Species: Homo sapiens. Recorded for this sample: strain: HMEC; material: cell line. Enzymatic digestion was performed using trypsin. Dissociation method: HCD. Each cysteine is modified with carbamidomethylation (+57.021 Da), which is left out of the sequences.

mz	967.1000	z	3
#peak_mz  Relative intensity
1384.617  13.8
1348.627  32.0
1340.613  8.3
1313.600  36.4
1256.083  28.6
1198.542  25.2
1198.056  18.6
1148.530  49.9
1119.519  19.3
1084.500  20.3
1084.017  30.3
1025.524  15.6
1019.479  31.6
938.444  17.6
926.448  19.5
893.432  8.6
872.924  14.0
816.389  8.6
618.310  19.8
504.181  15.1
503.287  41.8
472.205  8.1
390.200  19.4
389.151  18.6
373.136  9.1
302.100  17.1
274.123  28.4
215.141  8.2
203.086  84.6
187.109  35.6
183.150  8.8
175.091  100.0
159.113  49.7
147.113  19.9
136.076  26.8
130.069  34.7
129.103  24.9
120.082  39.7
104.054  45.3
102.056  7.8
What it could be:
1) MAADDVEEYMIERPEPEFQ[+0.9840]DLNEK, probability 0.60
2) MAADDVEEYMIERPEPEFQDLNEK at M+1, probability 0.40
From protein: Programmed cell death protein 10 (PDCD10, Q9BUL8); Position in protein: 83-106
Assigned peaks under the best match:
a2: 175.091
b2: 203.086
immonium M: 104.054
y4: 503.287
immonium F: 120.082
y21^2: 1313.600
y2-NH3^2: 130.069
y20^2: 1256.083
b3: 274.123
immonium Y: 136.076
y19^2: 1198.542
y1-H2O: 129.103
y17^2: 1084.500
y1: 147.113
y5: 618.310
y3: 390.200
b4: 389.151
y15^2: 938.444
int ADD: 302.100
b5: 504.181
y14^2: 872.924
y23^2: 1384.617
int AADD: 373.136
y13^2: 816.389
int Q[+0.9840]DLN: 472.205
immonium E: 102.056